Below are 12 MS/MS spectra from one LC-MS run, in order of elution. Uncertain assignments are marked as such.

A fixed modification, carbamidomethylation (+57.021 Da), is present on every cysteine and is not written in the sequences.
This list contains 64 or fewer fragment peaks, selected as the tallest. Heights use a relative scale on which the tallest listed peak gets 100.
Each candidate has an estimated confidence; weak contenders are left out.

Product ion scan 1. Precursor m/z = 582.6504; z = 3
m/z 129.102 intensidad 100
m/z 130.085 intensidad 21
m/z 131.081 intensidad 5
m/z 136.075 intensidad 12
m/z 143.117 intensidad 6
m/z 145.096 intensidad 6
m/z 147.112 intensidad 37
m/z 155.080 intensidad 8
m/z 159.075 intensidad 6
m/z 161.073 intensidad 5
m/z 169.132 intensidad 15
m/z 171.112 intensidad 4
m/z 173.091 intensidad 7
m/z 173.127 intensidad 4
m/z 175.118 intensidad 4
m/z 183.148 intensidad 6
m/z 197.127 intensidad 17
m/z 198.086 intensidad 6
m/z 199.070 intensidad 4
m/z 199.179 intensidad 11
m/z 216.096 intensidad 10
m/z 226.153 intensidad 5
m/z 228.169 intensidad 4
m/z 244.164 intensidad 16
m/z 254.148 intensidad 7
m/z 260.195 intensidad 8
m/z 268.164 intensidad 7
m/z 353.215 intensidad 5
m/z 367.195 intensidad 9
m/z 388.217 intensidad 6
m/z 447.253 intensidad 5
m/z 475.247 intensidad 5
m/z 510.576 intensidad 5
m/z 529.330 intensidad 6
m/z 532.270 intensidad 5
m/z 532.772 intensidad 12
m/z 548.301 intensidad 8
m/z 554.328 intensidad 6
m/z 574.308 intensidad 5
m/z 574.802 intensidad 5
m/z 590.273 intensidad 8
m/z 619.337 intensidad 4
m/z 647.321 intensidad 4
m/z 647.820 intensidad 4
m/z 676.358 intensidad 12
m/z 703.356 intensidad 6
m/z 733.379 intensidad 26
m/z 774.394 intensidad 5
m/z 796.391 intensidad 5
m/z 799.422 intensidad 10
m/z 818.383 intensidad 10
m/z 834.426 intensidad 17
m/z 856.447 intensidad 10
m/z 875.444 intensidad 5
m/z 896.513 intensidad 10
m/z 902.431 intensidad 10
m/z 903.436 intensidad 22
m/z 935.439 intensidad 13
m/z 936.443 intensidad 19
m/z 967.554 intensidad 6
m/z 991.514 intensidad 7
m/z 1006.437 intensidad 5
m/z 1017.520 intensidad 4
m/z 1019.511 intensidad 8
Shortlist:
#1 ATKPGVVSTATGGATGSGVK (prob. 0.90)
Fragment annotation: 129.102: y1-H2O; 130.085: y1-NH3; 145.096: a2; 147.112: y1; 155.080: b2-H2O; 173.091: b2; 198.086: internal TGG-H2O; 216.096: internal TGG; 228.169: y2-H2O; 254.148: internal PGV; 353.215: internal PGVV; 367.195: y9 2+; 447.253: y5; 548.301: y6; 554.328: b6; 619.337: y7; 676.358: y8; 733.379: y9; 834.426: y10

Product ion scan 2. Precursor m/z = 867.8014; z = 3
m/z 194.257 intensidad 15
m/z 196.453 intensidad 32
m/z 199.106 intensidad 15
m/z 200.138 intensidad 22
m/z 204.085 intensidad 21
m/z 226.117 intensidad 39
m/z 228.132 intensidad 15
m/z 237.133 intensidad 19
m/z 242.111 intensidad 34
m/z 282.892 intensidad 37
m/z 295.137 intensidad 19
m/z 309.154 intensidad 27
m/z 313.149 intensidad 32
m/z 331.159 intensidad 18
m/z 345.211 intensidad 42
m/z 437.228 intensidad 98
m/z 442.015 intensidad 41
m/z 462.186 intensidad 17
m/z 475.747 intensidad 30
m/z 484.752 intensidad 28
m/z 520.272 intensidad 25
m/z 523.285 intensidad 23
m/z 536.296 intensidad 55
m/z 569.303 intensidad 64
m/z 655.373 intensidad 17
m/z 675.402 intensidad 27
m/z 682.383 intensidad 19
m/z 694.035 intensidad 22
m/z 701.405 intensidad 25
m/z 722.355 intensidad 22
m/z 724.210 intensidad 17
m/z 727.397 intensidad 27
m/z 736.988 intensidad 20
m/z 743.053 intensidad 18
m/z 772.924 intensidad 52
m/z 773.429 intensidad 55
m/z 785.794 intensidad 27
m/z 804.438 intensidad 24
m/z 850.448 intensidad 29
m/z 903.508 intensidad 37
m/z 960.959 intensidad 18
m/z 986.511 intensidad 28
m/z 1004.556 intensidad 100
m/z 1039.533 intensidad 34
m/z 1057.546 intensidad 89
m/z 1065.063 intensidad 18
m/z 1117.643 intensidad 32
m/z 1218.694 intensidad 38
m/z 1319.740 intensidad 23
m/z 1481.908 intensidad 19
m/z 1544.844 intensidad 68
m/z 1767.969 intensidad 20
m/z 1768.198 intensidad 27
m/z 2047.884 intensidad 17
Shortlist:
#1 STAKPVQTTAPEATTLTVETTKPTK (prob. 0.90)
Fragment annotation: 242.111: b3-H2O; 313.149: internal QTT-H2O; 331.159: internal QTT; 345.211: y3; 484.752: b10-NH3 2+; 675.402: y6; 804.438: y7; 903.508: y8; 1004.556: y9; 1065.063: b21 2+; 1117.643: y10; 1218.694: y11; 1319.740: y12

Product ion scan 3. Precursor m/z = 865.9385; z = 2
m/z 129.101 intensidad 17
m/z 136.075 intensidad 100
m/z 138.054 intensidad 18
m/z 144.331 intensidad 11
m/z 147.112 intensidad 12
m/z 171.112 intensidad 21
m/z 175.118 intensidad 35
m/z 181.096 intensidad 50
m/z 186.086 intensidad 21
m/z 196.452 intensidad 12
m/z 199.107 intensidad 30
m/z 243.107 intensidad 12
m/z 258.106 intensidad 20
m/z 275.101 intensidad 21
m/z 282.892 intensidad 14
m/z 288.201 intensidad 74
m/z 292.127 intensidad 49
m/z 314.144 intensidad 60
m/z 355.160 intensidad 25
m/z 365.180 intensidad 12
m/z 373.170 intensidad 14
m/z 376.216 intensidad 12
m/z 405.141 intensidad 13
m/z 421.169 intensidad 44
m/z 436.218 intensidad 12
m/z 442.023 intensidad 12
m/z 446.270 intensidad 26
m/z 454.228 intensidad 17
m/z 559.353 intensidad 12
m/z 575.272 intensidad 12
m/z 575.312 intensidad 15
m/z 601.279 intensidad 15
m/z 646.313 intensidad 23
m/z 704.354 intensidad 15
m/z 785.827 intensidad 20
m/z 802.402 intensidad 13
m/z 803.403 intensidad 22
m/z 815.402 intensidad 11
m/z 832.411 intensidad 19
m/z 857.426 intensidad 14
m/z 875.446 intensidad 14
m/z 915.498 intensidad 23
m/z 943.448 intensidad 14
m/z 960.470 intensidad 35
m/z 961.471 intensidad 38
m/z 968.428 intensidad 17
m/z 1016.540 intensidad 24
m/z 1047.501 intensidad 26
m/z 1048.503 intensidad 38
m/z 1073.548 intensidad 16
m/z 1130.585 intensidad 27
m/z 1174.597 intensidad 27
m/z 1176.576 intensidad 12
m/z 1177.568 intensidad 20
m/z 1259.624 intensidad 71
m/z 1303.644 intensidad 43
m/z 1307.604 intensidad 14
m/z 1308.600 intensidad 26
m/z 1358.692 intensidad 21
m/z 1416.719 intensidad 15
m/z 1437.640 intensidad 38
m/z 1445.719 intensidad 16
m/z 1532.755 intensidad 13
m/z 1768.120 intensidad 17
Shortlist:
#1 ANQIETLQQENNSLK isolated at M+1 (prob. 0.99)
Fragment annotation: 129.101: y1-H2O; 147.112: y1; 186.086: b2; 314.144: b3; 575.312: y5; 704.354: y6; 832.411: y7; 943.448: y8-NH3; 960.470: y8; 961.471: y8 isotope; 1073.548: y9; 1174.597: y10; 1303.644: y11; 1416.719: y12

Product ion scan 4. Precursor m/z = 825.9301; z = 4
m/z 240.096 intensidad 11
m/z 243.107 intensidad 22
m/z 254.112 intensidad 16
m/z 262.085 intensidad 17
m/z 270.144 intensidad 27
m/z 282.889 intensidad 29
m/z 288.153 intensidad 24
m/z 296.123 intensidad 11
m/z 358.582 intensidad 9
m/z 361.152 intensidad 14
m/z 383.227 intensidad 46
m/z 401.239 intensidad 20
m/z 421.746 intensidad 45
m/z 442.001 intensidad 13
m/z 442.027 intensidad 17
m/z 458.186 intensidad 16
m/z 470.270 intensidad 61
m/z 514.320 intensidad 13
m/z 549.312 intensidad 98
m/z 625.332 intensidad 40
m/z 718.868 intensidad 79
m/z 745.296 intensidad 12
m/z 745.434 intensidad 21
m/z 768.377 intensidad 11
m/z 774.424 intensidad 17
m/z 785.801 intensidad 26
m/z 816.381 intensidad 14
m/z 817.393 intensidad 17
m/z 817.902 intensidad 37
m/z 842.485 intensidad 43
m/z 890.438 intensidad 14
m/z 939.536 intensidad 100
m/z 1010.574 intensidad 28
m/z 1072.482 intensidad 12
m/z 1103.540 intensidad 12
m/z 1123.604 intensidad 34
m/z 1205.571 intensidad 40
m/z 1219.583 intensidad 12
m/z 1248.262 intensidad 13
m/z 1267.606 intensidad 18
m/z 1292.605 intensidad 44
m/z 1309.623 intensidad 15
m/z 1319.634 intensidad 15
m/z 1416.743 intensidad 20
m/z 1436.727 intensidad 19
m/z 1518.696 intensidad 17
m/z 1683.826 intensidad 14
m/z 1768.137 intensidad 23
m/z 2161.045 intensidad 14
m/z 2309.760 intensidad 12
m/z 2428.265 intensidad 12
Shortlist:
#1 TVSLIVDDPPRPSPAAPSSADSEAPPPVPPHAK isolated at M+1 (prob. 0.90)
Fragment annotation: 270.144: b3-H2O; 288.153: b3; 383.227: b4-H2O; 401.239: b4; 421.746: y8 2+; 458.186: internal PSSAD; 470.270: y9 2+; 514.320: b5; 549.312: y5; 745.434: y7; 842.485: y8; 939.536: y9; 1010.574: y10; 1683.826: y17

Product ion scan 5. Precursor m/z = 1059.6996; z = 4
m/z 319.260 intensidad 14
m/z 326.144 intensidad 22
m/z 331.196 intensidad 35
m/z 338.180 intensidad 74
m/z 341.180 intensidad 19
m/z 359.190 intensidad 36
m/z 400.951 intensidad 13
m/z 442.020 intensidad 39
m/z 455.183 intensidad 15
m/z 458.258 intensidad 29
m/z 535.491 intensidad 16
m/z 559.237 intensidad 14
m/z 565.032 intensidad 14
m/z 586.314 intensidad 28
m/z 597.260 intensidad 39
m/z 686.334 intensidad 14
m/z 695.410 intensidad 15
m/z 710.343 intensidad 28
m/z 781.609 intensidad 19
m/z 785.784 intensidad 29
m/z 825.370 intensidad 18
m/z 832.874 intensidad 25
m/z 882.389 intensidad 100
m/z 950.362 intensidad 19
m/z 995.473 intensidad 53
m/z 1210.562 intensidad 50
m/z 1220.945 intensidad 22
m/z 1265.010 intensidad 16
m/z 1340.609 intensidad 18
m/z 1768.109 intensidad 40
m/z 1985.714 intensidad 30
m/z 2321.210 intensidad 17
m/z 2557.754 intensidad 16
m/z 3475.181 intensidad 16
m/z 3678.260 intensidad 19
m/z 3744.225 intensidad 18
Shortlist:
#1 STGIVQPGGENEDEDAHSDDTNSNTPNNESQLGDLSGDYR isolated at M+1 (prob. 0.55)
#2 STGIVQPGGENEDEDAHSDDTNSN(+0.98)TPNNESQLGDLSGDYR (prob. 0.15)
#3 STGIVQPGGENEDEDAHSDDTN(+0.98)SNTPNNESQLGDLSGDYR (prob. 0.10)
#4 STGIVQPGGEN(+0.98)EDEDAHSDDTNSNTPNNESQLGDLSGDYR (prob. 0.10)
Fragment annotation for the first candidate: 326.144: internal PNN; 331.196: a4; 338.180: y2; 341.180: b4-H2O; 359.190: b4; 455.183: internal PNNE; 458.258: b5; 586.314: b6; 597.260: y5; 710.343: y6; 825.370: y7; 832.874: y15 2+; 882.389: y8; 995.473: y9; 1210.562: y11

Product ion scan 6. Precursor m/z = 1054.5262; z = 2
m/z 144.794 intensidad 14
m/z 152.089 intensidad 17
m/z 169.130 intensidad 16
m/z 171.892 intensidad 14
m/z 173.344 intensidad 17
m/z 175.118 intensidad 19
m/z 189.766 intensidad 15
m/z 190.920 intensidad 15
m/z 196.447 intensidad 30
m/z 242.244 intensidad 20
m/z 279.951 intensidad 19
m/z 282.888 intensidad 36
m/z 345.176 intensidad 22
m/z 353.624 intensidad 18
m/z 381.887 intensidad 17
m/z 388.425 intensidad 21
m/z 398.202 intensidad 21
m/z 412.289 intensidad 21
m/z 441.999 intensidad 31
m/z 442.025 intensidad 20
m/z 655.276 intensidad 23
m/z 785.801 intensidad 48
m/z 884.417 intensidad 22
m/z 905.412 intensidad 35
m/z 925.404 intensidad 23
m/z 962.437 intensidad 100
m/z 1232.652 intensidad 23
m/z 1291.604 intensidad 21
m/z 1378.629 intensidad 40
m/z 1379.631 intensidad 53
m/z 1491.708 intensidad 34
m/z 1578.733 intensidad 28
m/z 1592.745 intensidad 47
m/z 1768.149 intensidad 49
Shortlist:
#1 GSISAVTLSDTIGPTSESQEK isolated at M+1 (prob. 0.90)
Fragment annotation: 345.176: b4; 398.202: b5-H2O; 905.412: y8; 962.437: y9; 1291.604: y12; 1378.629: y13; 1379.631: y13 isotope; 1491.708: y14; 1592.745: y15

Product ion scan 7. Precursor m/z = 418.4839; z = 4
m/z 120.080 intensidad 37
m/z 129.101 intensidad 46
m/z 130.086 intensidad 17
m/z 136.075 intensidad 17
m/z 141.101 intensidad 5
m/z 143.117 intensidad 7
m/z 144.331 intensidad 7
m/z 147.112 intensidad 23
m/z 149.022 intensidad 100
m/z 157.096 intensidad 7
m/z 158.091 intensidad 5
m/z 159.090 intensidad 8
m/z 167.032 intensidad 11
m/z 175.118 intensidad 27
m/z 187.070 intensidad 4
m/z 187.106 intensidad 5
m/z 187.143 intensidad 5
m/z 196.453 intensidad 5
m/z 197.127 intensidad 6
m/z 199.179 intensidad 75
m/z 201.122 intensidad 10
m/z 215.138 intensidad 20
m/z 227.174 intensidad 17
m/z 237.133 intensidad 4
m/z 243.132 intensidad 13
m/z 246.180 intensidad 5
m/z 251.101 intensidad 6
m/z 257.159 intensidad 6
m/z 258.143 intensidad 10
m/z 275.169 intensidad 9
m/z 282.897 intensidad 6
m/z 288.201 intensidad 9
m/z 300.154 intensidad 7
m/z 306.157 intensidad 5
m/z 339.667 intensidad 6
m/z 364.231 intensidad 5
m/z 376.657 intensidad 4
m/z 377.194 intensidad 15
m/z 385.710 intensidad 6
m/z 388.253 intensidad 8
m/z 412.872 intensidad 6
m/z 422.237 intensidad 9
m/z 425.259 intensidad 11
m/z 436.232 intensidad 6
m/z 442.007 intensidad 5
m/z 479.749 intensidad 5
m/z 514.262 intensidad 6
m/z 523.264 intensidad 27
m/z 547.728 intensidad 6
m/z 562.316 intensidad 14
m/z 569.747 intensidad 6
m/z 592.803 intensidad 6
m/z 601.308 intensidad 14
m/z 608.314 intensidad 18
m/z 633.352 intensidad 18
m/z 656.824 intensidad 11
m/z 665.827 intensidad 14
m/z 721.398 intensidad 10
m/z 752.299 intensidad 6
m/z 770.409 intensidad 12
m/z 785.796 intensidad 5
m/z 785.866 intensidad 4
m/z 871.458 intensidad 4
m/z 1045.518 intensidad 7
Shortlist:
#1 LLLEGVSSTHAHHLR isolated at M+1 (prob. 0.99)
Fragment annotation: 158.091: y1-NH3; 175.118: y1; 199.179: a2; 227.174: b2; 288.201: y2; 300.154: internal LEG; 377.194: y6-NH3 2+; 385.710: y6 2+; 425.259: y3; 436.232: y7 2+; 479.749: y8 2+; 514.262: y9-H2O 2+; 523.264: y9 2+; 562.316: y4; 601.308: y11 2+; 633.352: y5; 656.824: y12-H2O 2+; 665.827: y12 2+; 770.409: y6; 871.458: y7; 1045.518: y9

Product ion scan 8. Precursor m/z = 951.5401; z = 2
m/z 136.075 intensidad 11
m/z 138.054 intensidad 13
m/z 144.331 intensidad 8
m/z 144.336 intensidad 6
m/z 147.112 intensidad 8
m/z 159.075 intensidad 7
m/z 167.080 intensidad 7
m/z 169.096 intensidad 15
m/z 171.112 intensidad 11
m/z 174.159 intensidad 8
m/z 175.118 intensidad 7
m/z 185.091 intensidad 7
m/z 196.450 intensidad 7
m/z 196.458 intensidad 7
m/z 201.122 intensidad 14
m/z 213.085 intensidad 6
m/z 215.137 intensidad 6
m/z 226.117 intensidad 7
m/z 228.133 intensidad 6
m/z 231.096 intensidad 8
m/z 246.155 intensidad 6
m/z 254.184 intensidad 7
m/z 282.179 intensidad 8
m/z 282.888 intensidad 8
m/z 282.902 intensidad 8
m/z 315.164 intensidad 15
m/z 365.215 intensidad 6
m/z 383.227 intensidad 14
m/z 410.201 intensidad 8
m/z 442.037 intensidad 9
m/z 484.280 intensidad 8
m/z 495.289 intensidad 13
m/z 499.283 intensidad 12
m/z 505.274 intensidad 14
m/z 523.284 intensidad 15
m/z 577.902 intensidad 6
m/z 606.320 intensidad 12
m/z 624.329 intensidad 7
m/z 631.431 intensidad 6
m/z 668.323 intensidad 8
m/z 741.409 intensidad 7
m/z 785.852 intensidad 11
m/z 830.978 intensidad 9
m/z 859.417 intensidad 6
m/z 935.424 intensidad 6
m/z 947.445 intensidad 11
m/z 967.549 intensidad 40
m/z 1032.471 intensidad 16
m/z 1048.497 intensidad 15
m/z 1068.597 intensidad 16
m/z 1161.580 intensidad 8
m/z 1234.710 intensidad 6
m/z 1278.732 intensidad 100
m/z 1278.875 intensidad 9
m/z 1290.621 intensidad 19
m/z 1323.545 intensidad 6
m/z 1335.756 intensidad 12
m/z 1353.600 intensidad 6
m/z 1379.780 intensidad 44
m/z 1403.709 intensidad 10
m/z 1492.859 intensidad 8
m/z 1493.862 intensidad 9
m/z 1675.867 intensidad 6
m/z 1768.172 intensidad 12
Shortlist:
#1 GPSPAITPITPPTSVITPR (prob. 0.90)
Fragment annotation: 175.118: y1; 282.179: internal PAI; 383.227: internal PAIT; 410.201: b5; 484.280: y9 2+; 495.289: a6; 505.274: b6-H2O; 523.284: b6; 606.320: b7-H2O; 624.329: b7; 830.978: y16 2+; 967.549: y9; 1068.597: y10; 1278.732: y12; 1379.780: y13; 1492.859: y14; 1493.862: y14 isotope

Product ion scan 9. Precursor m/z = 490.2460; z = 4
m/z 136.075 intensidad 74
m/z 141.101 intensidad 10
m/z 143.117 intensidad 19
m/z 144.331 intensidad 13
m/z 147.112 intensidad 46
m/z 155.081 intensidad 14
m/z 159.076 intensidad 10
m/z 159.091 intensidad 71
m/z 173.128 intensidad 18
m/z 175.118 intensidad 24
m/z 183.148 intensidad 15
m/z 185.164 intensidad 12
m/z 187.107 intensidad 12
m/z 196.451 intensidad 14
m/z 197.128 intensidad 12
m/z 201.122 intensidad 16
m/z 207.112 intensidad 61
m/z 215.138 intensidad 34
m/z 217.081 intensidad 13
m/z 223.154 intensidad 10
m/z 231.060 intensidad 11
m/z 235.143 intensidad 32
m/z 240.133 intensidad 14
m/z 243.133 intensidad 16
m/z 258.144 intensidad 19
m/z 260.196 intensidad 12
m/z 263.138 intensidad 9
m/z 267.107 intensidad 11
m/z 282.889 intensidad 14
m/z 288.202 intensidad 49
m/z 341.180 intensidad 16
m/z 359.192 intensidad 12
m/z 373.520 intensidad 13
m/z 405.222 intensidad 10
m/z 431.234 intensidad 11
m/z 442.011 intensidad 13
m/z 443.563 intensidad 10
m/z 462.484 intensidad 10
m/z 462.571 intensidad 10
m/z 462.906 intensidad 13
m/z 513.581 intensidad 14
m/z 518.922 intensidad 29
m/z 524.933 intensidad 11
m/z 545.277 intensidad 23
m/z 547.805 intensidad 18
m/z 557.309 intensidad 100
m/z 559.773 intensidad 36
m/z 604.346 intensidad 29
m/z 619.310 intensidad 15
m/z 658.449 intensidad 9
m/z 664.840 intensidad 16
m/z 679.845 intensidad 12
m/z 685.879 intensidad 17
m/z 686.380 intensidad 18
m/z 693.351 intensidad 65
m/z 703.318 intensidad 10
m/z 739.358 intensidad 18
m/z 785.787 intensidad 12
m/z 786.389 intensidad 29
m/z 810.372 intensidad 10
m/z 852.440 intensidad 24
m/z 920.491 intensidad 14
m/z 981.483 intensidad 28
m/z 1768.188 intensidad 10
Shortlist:
#1 TN(+0.98)GIWGPIHELGHNQQR (prob. 0.98)
Fragment annotation: 159.091: Imm-W; 175.118: y1; 217.081: b2; 373.520: y9 3+; 405.222: internal GPIH; 431.234: y3; 443.563: y11 3+; 462.571: y12 3+; 462.906: y12 3+ isotope; 545.277: y4; 559.773: y9 2+; 664.840: y11 2+; 693.351: y12 2+; 739.358: y6; 786.389: y13 2+; 852.440: y7; 981.483: y8

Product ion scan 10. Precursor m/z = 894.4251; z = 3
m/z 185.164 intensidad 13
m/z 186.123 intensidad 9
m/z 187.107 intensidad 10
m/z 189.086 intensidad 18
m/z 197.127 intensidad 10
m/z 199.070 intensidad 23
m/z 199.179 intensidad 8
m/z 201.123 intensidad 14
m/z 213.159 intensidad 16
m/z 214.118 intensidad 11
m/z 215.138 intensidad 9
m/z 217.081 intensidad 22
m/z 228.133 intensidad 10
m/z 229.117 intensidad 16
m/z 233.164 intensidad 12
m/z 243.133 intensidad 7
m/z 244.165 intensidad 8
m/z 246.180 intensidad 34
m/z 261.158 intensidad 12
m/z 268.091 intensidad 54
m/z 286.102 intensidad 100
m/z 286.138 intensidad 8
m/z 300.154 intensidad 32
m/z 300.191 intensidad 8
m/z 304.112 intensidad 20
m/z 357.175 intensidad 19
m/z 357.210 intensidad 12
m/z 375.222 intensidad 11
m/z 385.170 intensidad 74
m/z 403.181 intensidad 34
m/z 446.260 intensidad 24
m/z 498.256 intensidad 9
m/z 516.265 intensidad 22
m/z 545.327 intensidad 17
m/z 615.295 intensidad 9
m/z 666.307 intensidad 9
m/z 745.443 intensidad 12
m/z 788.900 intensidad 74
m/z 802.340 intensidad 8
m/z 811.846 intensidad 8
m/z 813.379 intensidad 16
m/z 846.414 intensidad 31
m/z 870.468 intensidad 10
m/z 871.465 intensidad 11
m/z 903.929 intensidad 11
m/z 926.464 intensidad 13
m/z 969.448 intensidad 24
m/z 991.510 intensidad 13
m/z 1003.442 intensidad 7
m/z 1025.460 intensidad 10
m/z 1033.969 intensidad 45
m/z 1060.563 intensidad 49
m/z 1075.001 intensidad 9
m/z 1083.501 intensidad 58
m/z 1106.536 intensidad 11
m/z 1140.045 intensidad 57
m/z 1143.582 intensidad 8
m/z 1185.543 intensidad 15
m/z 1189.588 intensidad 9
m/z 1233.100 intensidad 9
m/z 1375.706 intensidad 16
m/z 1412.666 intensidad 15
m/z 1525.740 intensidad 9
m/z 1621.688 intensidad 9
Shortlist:
#1 DTSVIVEMDN(+0.98)SRNLDMDSIVAEVK (prob. 0.90)
#2 DTSVIVEMDNSRN(+0.98)LDMDSIVAEVK (prob. 0.05)
Fragment annotation for the first candidate: 185.164: internal VI-CO; 187.107: internal SV; 189.086: a2; 199.070: b2-H2O; 201.123: internal SI; 213.159: internal VI; 217.081: b2; 228.133: internal NL; 229.117: internal VE; 246.180: y2; 286.102: b3-H2O; 300.154: internal VAE; 300.191: internal SVI; 304.112: b3; 357.210: y3-H2O; 375.222: y3; 385.170: b4-H2O; 403.181: b4; 446.260: y4; 498.256: b5-H2O; 516.265: b5; 545.327: y5; 745.443: y7; 788.900: y14 2+; 846.414: y15 2+; 903.929: y16 2+; 969.448: y17 2+; 991.510: y9; 1025.460: y18-NH3 2+; 1033.969: y18 2+; 1083.501: y19 2+; 1106.536: y10; 1140.045: y20 2+; 1189.588: y21 2+; 1233.100: y22 2+

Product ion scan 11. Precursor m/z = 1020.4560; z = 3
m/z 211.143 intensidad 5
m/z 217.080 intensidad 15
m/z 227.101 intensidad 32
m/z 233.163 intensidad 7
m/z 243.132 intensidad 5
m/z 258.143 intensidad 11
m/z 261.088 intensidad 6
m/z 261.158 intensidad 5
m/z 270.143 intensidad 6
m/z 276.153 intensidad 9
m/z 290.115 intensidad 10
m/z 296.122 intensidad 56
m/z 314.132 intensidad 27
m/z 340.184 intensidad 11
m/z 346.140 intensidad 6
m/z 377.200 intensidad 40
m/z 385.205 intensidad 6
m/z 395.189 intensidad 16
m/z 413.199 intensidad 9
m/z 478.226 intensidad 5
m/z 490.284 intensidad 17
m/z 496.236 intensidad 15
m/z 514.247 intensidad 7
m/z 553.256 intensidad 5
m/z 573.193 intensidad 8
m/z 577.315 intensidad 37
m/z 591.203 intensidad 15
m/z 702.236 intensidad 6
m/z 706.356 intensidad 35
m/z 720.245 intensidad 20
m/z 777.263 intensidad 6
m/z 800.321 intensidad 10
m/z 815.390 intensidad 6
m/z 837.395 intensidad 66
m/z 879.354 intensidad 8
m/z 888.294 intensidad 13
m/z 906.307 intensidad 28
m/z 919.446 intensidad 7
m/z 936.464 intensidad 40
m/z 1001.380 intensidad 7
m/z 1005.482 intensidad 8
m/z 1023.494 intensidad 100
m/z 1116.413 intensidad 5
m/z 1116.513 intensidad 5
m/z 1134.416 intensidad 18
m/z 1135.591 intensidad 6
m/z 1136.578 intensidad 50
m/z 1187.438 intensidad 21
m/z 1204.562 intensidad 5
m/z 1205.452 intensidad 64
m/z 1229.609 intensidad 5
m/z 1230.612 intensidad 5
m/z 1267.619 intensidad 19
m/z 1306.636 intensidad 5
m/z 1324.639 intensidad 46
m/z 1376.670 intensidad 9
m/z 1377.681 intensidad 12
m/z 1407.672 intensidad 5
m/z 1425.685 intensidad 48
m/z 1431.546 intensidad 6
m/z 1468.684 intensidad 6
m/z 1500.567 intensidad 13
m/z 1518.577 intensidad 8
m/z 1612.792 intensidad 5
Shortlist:
#1 TDMGGEEGEIDAP(+15.99)ESVTGMLSVMESLTEK isolated at M+1 (prob. 0.99)
Fragment annotation: 217.080: b2; 243.132: internal EI; 258.143: y2-H2O; 261.088: internal ME; 276.153: y2; 290.115: internal TGM; 296.122: internal AP(+15.99)E-H2O; 314.132: internal AP(+15.99)E; 377.200: y3; 413.199: internal IDAP(+15.99); 490.284: y4; 573.193: b6-H2O; 577.315: y5; 591.203: b6; 702.236: b7-H2O; 706.356: y6; 720.245: b7; 777.263: b8; 837.395: y7; 888.294: b9-H2O; 906.307: b9; 936.464: y8; 1001.380: b10-H2O; 1005.482: y9-H2O; 1023.494: y9; 1116.413: b11-H2O; 1134.416: b11; 1136.578: y10; 1187.438: b12-H2O; 1205.452: b12; 1267.619: y11; 1306.636: y12-H2O; 1324.639: y12; 1407.672: y13-H2O; 1425.685: y13

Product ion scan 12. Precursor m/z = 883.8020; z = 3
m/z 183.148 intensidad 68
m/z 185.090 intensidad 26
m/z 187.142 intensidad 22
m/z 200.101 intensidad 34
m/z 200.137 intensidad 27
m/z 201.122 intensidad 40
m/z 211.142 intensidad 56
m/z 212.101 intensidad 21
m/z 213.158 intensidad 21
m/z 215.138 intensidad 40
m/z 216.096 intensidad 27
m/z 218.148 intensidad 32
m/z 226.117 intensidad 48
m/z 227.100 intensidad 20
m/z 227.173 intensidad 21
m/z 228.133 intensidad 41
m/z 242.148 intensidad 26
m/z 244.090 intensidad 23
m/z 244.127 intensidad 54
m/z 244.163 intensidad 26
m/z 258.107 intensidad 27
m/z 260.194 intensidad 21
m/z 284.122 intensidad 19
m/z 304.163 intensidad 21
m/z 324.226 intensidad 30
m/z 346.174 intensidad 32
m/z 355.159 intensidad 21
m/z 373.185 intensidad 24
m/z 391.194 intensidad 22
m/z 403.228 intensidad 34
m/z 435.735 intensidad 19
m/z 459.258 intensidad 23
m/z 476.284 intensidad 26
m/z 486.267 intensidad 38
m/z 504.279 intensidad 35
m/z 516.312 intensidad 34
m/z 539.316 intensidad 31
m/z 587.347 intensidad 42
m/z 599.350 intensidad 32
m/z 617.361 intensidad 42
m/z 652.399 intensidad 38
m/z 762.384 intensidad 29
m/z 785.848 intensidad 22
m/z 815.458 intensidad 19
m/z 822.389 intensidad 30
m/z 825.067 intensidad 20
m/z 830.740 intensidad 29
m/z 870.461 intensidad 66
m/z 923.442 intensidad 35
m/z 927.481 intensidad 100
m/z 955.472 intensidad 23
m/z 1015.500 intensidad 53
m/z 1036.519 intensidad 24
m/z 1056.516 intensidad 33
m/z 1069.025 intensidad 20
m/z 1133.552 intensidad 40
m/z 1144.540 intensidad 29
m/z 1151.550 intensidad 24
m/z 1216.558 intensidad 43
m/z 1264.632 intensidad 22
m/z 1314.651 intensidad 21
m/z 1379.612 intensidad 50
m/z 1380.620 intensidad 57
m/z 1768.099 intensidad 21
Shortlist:
#1 TAAFLLPILSQIYCEGPGEALNAAK isolated at M+2 (prob. 0.99)
Fragment annotation: 200.137: y2-H2O; 201.122: y2-NH3; 212.101: internal GPG; 218.148: y2; 226.117: b3-H2O; 244.127: b3; 258.107: internal GEA; 284.122: internal EGP; 324.226: internal LLP; 355.159: internal PGEA; 373.185: b4-H2O; 391.194: b4; 403.228: y4; 435.735: y9 2+; 476.284: a5; 486.267: b5-H2O; 504.279: b5; 516.312: y5; 539.316: internal PILSQ; 587.347: y6; 599.350: b6-H2O; 617.361: b6; 652.399: internal PILSQI; 870.461: y9; 927.481: y10; 1056.516: y11; 1216.558: y12; 1379.612: y13; 1380.620: y13 isotope

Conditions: Sample origin: Sparus aurata. Conditions of this sample: material: skin mucus; treatment: hypoxia. The digestion used trypsin. Mass spectrometer used: Q Exactive.